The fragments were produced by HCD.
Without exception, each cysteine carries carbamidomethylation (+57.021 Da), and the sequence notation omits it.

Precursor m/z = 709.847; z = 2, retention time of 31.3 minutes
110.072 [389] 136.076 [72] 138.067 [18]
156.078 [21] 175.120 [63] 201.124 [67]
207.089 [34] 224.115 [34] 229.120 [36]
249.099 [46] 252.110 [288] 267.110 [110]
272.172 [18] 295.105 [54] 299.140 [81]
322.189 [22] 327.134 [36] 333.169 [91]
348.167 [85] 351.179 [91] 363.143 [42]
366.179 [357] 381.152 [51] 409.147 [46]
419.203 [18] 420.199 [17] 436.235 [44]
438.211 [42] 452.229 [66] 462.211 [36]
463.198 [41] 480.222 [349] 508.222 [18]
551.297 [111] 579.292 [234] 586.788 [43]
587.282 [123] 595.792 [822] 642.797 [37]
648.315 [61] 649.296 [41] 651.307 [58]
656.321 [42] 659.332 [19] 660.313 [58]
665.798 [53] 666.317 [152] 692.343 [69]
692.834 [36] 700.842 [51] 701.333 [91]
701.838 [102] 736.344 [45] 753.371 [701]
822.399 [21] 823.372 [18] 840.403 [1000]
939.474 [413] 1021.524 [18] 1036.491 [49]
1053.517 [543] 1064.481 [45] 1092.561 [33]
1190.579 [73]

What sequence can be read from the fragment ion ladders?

Since the precursor at m/z 709.847 has charge 2+, its neutral mass is 1417.679 Da.

Here is the y series, read from the C-terminus and starting from water plus a proton (19.018):
y1 175.120: +156.102 = R
y2 322.189: +147.069 = F
y3 436.235: +114.046 = N
y5 656.321: +220.086 = a mass that would fit G + Y
y6 753.371: +97.050 = P
y7 840.403: +87.032 = S
y8 939.474: +99.071 = V
y9 1053.517: +114.043 = N
y10 1190.579: +137.062 = H
MH+ - last y ion: 228.11 = a mass that would fit D + L/I, or E + V, or M + P

b ladder from the N-terminus, baseline proton = 1.007:
b2 229.120: +228.113 = a mass that would fit D + L/I, or E + V, or M + P
b3 366.179: +137.059 = H
b4 480.222: +114.043 = N
b5 579.292: +99.070 = V

Combined: [gap 228.113]HNVSP[gap 220.086]NFR. These steps give only the mass of each gap.

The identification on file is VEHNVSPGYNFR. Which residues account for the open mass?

228.113 Da is VE, whose residues add up to 228.111.
220.086 Da is GY, whose residues add up to 220.085.
Whole peptide: calculated 1417.674 Da, measured 1417.679.

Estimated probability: 99%
Annotation: imm. H 110.072; imm. Y 136.076; y1 175.120; a2 201.124; internal HN-CO 224.115; b2 229.120; internal EH-H2O 249.099; internal HN 252.110; internal EH 267.110; y2 322.189; b3-H2O 348.167; internal HNV 351.179; internal EHN-H2O 363.143; b3 366.179; internal EHN 381.152; y3-NH3 419.203; y3 436.235; internal HNVS 438.211; a4 452.229; b4-H2O 462.211; b4-NH3 463.198; b4 480.222; a5 551.297; b5 579.292; y10-H2O²⁺ 586.788; y10-NH3²⁺ 587.282; y10²⁺ 595.792; b6-H2O 648.315; b6-NH3 649.296; y11-H2O²⁺ 651.307; y5 656.321; y11²⁺ 660.313; prec-H2O²⁺ 700.842; prec-NH3²⁺ 701.333; prec-NH3²⁺ iso1 701.838; y6-NH3 736.344; y6 753.371; y7-H2O 822.399; y7-NH3 823.372; y7 840.403; y8 939.474; y9-NH3 1036.491; y9 1053.517; y10 1190.579